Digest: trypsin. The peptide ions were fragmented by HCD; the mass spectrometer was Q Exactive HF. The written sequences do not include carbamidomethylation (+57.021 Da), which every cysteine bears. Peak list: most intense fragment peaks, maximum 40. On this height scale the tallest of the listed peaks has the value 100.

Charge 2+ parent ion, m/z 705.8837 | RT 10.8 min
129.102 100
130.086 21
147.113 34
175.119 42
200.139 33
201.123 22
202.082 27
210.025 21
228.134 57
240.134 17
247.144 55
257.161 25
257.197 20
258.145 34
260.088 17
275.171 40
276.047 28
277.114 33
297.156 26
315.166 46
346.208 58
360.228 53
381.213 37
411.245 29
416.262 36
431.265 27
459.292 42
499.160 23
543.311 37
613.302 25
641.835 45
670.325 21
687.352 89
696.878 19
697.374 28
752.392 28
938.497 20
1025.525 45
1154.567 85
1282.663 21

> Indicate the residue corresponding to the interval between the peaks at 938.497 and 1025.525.
A residue mass of 87.032, that of serine (S), matches the observed gap of 87.028.

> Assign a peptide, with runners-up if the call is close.
KKESSVTEFISR - very high, 99%

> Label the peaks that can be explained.
* 1154.57 = y10
* 1025.53 = y9
* 641.84 = y11++
* 175.12 = y1
* 697.37 = p-NH3++
* 752.39 = y6
* 1282.66 = y11
* 938.50 = y8
* 257.20 = b2
* 696.88 = p-H2O++